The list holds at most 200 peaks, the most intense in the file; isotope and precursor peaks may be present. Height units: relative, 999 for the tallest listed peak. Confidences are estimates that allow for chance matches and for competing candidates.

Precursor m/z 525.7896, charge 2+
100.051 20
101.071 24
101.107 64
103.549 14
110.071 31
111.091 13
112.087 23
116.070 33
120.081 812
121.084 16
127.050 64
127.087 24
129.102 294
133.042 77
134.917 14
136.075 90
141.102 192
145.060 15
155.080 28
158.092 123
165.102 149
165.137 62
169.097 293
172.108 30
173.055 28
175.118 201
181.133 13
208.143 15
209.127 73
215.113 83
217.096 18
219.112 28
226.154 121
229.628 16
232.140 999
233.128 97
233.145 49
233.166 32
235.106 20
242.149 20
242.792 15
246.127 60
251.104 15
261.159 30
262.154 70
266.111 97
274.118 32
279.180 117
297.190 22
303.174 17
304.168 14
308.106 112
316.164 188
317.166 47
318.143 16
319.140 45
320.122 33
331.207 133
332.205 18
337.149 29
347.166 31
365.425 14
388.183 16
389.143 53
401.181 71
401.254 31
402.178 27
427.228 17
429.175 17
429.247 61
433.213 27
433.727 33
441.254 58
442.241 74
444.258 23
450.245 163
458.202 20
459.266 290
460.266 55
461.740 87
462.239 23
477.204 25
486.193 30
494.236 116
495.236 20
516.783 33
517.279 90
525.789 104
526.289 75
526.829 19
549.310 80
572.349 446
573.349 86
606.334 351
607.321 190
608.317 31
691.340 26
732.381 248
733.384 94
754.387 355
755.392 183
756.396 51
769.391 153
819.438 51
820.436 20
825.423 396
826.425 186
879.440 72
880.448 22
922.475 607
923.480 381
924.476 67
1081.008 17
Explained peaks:
232.140 → y_2
120.081 → immonium F
922.475 → y_8
825.423 → y_7
923.480 → y_8 13C
754.387 → y_6
169.097 → internal-PA
175.118 → y_1
141.102 → internal-PA-CO
607.321 → y_5
316.164 → internal-PAF
826.425 → y_7 13C
755.392 → y_6 13C
158.092 → y_1-NH3
226.154 → b_2
494.236 → y_4
525.789 → precursor^2+
517.279 → precursor-NH3^2+
461.740 → y_8^2+
215.113 → y_2-NH3
526.289 → precursor^2+ 13C
209.127 → b_2-NH3
924.476 → y_8 13C2
101.107 → a_1
429.247 → internal-PAFI
756.396 → y_6 13C2
819.438 → b_7
233.145 → y_2 13C
317.166 → internal-PAF 13C
516.783 → precursor-H2O^2+
320.122 → internal-FDG
233.166 → internal-FI-CO
347.166 → y_3
261.159 → internal-FI
173.055 → internal-DG
219.112 → internal-AF
691.340 → internal-PAFIFD
477.204 → y_4-NH3
462.239 → y_8^2+ 13C
444.258 → b_4
112.087 → immonium R-NH3
297.190 → b_3
495.236 → y_4 13C
820.436 → b_7 13C
427.228 → b_4-NH3
121.084 → immonium F 13C
145.060 → internal-DG-CO
208.143 → b_2-H2O
Proposed peptide: KPAFIFDGR [secure, 99%]
Modifications: none; Formula: C50H75N13O12; Intensity explained: 60%; Backbone bonds with an ion: 8 of 8; Neutral mass: 1049.565 Da; Residues the ladder does not order: none
Likely co-fragmented peptide: EGPYGVFAGR [z=2] - y_3 303.174, y_4 450.245, y_5 549.310, y_6 606.334

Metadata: Species sampled: Homo sapiens. Fragmentation method: HCD.